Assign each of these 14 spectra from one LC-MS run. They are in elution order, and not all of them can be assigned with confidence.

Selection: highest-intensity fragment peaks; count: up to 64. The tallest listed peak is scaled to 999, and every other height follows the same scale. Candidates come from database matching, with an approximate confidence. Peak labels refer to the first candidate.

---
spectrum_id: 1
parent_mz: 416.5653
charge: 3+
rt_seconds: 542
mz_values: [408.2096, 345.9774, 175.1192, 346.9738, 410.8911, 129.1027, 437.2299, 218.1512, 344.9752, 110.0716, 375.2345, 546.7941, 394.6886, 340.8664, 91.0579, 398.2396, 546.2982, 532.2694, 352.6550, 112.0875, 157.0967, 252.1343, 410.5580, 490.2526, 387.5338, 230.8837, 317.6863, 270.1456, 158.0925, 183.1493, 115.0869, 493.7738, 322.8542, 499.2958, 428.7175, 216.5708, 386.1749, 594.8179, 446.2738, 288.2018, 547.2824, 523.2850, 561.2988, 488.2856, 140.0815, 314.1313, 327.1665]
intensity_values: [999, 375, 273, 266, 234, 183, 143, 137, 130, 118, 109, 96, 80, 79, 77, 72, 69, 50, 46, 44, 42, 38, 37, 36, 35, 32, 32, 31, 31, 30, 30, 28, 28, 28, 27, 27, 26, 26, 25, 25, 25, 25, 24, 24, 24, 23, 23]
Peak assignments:
ion	m/z
y1+ +R	175.1192
y3+ +IS	375.2345
y4+ +D	490.2526
y5+ +G	547.2824
y10++	546.2982
b8++	437.2299
b9++ +I	493.7738
y1-NH3+	158.0925
b8-NH3++	428.7175
prec-H2O+++	410.5580
prec-NH3+++	410.8911
immonium R-NH3	112.0875
Assignment: RLSSTRGDISR
ID confidence: 0.95
Calculated mass: 1246.6742 Da
Mass error: -0.1 ppm
Matched intensity: 24%
Observed mass: 1246.674 Da

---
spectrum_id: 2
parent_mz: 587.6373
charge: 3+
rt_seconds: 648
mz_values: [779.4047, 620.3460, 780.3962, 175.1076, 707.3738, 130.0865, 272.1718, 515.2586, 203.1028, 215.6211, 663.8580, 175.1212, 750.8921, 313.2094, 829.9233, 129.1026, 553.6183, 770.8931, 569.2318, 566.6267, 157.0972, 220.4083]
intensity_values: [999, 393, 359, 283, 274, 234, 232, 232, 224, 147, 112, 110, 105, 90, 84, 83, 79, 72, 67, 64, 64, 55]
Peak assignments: none made
Assignment: unassigned
Observed mass: 1759.890 Da

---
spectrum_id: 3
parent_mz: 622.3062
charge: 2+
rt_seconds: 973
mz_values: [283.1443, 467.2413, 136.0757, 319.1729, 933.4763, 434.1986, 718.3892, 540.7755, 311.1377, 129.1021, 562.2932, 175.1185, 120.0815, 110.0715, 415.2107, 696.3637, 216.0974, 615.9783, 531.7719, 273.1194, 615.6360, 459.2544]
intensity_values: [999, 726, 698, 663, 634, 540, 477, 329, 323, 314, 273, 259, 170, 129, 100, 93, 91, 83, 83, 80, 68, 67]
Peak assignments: none made
Assignment: no reliable match
Observed mass: 1242.598 Da

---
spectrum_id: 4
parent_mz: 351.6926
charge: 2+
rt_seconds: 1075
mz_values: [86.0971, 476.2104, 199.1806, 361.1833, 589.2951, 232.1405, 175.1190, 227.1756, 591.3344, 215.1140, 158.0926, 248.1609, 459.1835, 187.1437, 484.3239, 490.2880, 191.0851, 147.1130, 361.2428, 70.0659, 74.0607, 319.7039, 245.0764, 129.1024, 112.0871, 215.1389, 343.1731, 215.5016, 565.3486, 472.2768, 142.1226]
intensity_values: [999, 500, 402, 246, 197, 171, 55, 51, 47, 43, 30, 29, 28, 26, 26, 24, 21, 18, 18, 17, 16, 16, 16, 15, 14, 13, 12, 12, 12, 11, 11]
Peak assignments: none made
Assignment: unidentified
Observed mass: 701.371 Da

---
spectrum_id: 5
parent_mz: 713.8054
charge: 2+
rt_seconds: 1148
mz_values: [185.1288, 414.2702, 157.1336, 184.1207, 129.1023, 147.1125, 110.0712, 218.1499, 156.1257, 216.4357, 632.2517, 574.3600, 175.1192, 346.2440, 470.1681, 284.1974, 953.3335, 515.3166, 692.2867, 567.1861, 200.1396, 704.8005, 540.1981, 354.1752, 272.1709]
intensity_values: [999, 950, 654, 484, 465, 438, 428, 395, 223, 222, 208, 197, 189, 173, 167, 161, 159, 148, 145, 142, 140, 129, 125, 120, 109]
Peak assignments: none made
Assignment: unassigned
Observed mass: 1425.596 Da

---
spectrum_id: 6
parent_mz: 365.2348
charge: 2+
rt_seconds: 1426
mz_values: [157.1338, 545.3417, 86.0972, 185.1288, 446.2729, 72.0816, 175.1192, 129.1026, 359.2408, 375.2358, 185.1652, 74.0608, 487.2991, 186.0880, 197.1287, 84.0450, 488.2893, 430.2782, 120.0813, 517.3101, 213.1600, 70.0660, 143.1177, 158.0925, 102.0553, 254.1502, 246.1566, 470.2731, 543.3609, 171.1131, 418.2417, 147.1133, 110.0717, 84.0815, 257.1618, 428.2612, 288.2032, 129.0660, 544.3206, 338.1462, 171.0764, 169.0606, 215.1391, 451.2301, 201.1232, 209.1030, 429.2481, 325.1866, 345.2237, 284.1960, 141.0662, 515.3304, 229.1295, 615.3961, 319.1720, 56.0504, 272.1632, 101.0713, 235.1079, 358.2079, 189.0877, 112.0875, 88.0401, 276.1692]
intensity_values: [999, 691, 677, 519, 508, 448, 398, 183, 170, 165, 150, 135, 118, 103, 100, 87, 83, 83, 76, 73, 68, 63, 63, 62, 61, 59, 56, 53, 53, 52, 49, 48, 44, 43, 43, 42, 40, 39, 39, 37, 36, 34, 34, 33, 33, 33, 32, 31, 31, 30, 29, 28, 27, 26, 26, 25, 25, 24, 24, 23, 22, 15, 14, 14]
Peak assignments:
ion	m/z
y1+ +R	175.1192
y3+ +TV	375.2358
y4+ +A	446.2729
y5+ +V	545.3417
b2+ +AL	185.1288
b3+ +V	284.1960
y1-NH3+	158.0925
y2-NH3+	257.1618
y3-NH3+	358.2079
y4-H2O+	428.2612
y4-NH3+	429.2481
a2+	157.1338
int(VA-CO)	143.1177
int(VA)	171.1131
int(LV-CO)	185.1652
int(TV)	201.1232
int(LV)	213.1600
int(VAT-H2O)	254.1502
int(VAT)	272.1632
immonium V	72.0816
immonium T	74.0608
immonium L/I	86.0972
immonium R-NH3	112.0875
Assignment: ALVATVR
ID confidence: 0.60
Observed mass: 728.455 Da

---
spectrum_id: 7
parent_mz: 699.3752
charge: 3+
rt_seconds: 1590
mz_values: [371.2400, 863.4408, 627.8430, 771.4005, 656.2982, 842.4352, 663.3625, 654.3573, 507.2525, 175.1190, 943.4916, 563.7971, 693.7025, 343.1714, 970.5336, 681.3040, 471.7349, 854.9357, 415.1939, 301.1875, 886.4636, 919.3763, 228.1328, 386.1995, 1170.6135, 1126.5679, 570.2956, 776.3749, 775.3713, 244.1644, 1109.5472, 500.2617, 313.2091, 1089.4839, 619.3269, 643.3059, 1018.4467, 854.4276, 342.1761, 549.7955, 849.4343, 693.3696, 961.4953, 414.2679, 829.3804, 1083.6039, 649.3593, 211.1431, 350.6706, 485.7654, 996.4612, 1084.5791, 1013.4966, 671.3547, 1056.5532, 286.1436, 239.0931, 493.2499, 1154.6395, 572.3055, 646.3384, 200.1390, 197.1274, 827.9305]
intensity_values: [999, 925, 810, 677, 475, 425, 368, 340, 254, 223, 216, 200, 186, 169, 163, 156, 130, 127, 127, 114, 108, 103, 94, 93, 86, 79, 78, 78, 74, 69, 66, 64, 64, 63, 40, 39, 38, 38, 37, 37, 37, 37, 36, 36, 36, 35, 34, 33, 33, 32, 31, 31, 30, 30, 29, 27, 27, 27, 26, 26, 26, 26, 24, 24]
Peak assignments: none made
Assignment: none found
Observed mass: 2095.104 Da

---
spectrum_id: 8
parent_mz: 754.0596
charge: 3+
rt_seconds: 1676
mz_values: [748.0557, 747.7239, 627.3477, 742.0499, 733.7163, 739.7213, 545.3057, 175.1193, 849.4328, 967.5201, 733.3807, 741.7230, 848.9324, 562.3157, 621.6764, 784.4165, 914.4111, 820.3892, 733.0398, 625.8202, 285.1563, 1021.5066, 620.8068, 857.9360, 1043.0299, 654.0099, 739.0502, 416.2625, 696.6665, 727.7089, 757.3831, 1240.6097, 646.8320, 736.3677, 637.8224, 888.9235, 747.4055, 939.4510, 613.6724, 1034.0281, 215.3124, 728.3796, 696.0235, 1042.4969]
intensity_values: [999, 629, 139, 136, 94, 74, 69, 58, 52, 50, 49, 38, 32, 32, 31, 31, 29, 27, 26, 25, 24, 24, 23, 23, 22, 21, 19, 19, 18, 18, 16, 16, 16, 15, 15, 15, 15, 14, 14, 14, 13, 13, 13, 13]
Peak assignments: none made
Assignment: unassigned
Observed mass: 2259.157 Da

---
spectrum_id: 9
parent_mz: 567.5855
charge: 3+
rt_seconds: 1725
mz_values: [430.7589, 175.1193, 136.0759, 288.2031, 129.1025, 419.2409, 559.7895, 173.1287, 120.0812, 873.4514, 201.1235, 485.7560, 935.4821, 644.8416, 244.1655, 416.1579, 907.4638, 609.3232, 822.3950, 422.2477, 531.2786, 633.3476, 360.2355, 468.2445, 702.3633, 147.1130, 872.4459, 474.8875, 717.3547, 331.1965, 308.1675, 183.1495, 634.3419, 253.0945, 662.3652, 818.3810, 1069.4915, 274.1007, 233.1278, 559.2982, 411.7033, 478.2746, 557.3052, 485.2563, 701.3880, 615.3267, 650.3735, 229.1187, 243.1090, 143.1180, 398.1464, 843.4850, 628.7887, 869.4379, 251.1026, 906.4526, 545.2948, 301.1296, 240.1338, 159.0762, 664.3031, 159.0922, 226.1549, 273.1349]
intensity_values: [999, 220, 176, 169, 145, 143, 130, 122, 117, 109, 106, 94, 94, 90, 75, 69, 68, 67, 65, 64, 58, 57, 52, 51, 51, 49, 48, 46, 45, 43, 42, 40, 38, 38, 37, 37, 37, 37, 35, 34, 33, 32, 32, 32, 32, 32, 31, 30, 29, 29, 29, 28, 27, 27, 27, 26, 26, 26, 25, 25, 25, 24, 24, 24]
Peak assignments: none made
Assignment: no confident match
Observed mass: 1699.735 Da

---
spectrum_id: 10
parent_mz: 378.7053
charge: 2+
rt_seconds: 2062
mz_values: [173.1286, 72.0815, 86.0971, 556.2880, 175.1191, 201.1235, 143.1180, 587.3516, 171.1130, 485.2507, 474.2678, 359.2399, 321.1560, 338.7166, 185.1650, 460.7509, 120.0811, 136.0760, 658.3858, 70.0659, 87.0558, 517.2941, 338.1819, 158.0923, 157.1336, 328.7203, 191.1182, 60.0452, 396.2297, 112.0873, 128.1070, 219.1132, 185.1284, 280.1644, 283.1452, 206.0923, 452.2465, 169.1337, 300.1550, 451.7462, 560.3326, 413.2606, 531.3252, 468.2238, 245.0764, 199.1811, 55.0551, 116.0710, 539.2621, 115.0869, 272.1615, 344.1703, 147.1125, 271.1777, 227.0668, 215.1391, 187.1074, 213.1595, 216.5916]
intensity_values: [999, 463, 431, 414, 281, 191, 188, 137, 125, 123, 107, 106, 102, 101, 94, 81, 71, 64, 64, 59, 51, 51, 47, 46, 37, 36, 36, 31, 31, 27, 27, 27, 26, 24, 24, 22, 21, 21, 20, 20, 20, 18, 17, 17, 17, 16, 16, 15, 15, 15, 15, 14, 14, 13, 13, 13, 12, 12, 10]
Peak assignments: none made
Assignment: unassigned
Observed mass: 755.396 Da

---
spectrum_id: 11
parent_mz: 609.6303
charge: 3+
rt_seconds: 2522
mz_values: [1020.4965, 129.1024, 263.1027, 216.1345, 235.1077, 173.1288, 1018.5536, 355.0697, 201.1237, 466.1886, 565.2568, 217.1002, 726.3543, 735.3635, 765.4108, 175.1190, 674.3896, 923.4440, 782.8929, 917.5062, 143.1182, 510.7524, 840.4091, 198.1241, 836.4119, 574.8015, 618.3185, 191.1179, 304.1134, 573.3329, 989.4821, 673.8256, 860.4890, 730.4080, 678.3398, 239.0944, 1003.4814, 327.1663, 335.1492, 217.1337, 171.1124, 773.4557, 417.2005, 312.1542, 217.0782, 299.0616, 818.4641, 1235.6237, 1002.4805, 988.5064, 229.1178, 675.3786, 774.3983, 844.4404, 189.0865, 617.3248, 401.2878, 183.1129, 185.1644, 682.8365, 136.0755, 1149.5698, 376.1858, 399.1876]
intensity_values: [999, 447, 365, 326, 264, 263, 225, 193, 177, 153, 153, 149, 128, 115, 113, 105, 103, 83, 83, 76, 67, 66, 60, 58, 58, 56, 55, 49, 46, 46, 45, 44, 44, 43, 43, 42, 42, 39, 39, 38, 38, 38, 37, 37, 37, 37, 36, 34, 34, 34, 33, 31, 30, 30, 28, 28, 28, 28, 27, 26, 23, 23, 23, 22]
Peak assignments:
ion	m/z
y1+ +R	175.1190
y2+ +C(cam)	335.1492
y3+ +M	466.1886
y4+ +V	565.2568
y5+ +L	678.3398
y6+ +G	735.3635
y7+ +T	836.4119
y8+ +S	923.4440
y9+ +P	1020.4965
y9++	510.7524
y10++ +K	574.8015
y11+ +S	1235.6237
y11++	618.3185
y12++ +E	682.8365
y13++ +S	726.3543
y14++ +L	782.8929
y15++ +D	840.4091
b2+ +FD	263.1027
b3+ +L	376.1858
y9-H2O+	1002.4805
y12-H2O++	673.8256
a2+	235.1077
int(GL-CO)	143.1182
int(GL)	171.1124
int(LS-CO)	173.1288
int(LS-H2O)	183.1129
int(ST)	189.0865
int(SK-H2O)	198.1241
int(LS)	201.1237
int(SK)	216.1345
int(DL)	229.1178
int(SES)	304.1134
int(LSES)	417.2005
y9-H2O+ isotope	1003.4814
Assignment: FDLSESKPSTGLVMC(cam)R
ID confidence: 0.99
Calculated mass: 1825.8703 Da
Mass error: -0.6 ppm
Matched intensity: 66%
Observed mass: 1825.869 Da

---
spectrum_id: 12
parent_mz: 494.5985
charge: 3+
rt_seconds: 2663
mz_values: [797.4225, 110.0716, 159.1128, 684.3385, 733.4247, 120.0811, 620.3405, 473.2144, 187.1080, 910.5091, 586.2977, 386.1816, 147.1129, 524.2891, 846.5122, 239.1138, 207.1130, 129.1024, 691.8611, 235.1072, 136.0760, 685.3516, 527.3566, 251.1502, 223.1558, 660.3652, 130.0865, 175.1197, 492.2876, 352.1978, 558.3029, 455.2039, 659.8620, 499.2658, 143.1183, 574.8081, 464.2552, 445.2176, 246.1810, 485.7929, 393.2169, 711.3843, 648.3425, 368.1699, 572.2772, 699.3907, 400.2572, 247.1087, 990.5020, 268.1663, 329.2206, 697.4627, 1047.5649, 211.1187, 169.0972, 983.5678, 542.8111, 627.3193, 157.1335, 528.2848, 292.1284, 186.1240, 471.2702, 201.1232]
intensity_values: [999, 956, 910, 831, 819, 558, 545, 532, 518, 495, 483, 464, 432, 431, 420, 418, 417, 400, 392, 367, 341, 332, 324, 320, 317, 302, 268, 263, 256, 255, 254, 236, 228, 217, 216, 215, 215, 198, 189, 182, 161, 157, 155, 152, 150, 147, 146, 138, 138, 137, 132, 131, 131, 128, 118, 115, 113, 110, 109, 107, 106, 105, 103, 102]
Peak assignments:
ion	m/z
y1+ +K	147.1129
y2+ +V	246.1810
y3+ +M(ox)	393.2169
y4+ +A	464.2552
y5+ +Y	627.3193
y6+ +G	684.3385
y7+ +I	797.4225
y8+ +I	910.5091
y9+ +H	1047.5649
y9++	524.2891
y10++ +T	574.8081
y11++ +F	648.3425
y12++ +S	691.8611
b2+ +VS	187.1080
b5+ +FTH	572.2772
y1-H2O+	129.1024
y1-NH3+	130.0865
y3-CH4SO+	329.2206
y4-CH4SO+	400.2572
y6-CH4SO+	620.3405
y7-CH4SO+	733.4247
y8-CH4SO+	846.5122
y9-CH4SO+	983.5678
y9-CH4SO++	492.2876
y10-CH4SO++	542.8111
y12-CH4SO++	659.8620
b2-H2O+	169.0972
a2+	159.1128
int(SF-CO)	207.1130
int(TH-CO)	211.1187
int(HI-CO)	223.1558
int(SF)	235.1072
int(TH)	239.1138
int(HI)	251.1502
int(GYA)	292.1284
int(THI)	352.1978
int(FTH-H2O)	368.1699
int(FTH)	386.1816
int(SFTH)	473.2144
int(FTHI)	499.2658
immonium H	110.0716
immonium F	120.0811
immonium Y	136.0760
y12-CH4SO++ isotope	660.3652
Assignment: VSFTHIIGYAM(ox)VK
ID confidence: 0.99
Calculated mass: 1480.7748 Da
Mass error: -0.8 ppm
Matched intensity: 80%
Observed mass: 1480.774 Da

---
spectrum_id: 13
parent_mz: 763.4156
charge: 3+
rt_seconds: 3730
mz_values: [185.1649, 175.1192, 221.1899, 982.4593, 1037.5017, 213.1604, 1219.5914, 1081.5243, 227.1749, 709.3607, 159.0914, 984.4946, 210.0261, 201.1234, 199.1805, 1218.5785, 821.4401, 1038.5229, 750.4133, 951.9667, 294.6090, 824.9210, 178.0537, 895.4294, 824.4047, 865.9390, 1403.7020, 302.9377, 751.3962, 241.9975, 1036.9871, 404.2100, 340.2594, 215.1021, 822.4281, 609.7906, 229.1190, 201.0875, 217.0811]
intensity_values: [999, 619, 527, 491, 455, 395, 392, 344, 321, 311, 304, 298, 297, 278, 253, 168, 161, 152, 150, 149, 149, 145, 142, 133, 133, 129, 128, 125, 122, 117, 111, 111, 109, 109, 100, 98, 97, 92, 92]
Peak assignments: none made
Assignment: no peptide assigned
Observed mass: 2287.225 Da
A peptide near this m/z would explain some peaks: VLGNGDIDVALHVSADAFSASAR [z=3] - y1+ 175.1192, b2+ 213.1604, y7+ 709.3607, y9+ 895.4294, y10+ 982.4593, y11+ 1081.5243, y12+ 1218.5785

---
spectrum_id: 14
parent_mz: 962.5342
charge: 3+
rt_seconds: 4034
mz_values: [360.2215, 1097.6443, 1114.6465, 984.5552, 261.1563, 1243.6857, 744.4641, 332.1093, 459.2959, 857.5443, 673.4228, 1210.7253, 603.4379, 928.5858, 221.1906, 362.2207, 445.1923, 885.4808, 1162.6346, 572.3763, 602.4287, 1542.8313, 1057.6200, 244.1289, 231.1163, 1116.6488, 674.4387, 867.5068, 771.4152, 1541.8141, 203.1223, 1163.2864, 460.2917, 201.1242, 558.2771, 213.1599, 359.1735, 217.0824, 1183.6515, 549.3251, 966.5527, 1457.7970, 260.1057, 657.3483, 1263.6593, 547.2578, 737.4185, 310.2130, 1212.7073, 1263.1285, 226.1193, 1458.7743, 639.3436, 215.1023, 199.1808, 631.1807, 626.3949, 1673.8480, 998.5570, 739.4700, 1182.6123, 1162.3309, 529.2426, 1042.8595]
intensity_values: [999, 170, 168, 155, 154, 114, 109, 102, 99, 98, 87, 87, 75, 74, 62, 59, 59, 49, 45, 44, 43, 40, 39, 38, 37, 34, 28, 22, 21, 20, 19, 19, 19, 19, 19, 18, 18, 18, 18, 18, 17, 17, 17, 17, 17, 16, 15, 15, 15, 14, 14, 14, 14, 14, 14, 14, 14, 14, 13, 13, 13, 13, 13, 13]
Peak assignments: none made
Assignment: not identified
Observed mass: 2884.581 Da
A peptide near this m/z would explain some peaks: VMQTSKPLVIISEDVEGEALATLVVNK [z=3] - b2+ 231.1163, y2+ 261.1563, b3+ 359.1735, y3+ 360.2215, y4+ 459.2959, b5+ 547.2578, y5+ 572.3763, y6+ 673.4228, y7+ 744.4641, y8+ 857.5443, b8+ 885.4808, y9+ 928.5858, b9+ 984.5552, y10+ 1057.6200, b10+ 1097.6443, y11+ 1114.6465, b11+ 1210.7253, y12+ 1243.6857

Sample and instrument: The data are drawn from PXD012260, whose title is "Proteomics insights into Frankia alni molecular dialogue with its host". The sample originates from Frankia alni ACN14a. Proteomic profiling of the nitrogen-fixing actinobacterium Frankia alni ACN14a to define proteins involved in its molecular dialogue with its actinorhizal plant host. Recorded for this sample: strain: ACN14a. Proteins were digested with trypsin. Instrument | Q Exactive.